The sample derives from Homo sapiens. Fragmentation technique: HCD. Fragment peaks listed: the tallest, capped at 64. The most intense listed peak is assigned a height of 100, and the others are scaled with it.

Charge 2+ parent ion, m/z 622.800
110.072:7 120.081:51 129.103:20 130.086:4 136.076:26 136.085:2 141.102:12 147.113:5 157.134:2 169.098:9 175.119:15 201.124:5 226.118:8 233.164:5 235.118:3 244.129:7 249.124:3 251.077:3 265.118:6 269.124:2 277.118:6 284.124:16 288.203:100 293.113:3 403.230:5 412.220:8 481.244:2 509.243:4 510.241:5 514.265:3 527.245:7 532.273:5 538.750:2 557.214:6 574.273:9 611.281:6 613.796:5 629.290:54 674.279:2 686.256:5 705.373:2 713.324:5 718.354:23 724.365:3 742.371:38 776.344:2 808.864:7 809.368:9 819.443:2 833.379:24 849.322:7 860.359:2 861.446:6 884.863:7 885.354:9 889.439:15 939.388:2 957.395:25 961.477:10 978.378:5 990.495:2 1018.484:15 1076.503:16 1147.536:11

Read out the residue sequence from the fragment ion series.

Precursor record: m/z 622.800 | charge 2+ | neutral mass 1243.585 Da.

y ladder from the C-terminus, baseline water + proton = 19.018:
y1 175.119: +156.101 = R
y2 288.203: +113.084 = L/I
y3 403.230: +115.027 = D
y4 532.273: +129.043 = E
y5 718.354: +186.081 = W
y6 833.379: +115.025 = D
y7 961.477: +128.098 = K
y8 1076.503: +115.026 = D
y9 1147.536: +71.033 = A
MH+ exceeds the last y ion by 97.06, corresponding to P

Beginning at a proton (1.007), read the b ions from the N-terminus:
b2 169.098: +168.091 = a mass that would fit A + P
b3 284.124: +115.026 = D
b4 412.220: +128.096 = K
b5 527.245: +115.025 = D
b6 713.324: +186.079 = W
b8 957.395: +244.071 = a mass that would fit D + E, or M(+15.99) + P
Interval from the last b ion to the full peptide (MH+ less H2O): 269.19 = a mass that would fit L/I + R

Result: PADKDWEDIR, 1243.583 Da (calculated). The steps do not tell L from I, so the letters chosen there are not shown by the ladders.

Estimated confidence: 0.99
Labelled peaks:
141.10 → a2
169.10 → b2
175.12 → y1
244.13 → int DK
284.12 → b3
288.20 → y2
403.23 → y3
412.22 → b4
481.24 → y7^2
514.27 → y4-H2O
527.25 → b5
532.27 → y4
538.75 → y8^2
574.27 → y9^2
613.80 → p-H2O^2
713.32 → b6
718.35 → y5
833.38 → y6
939.39 → b8-H2O
957.40 → b8
961.48 → y7
1076.50 → y8
1147.54 → y9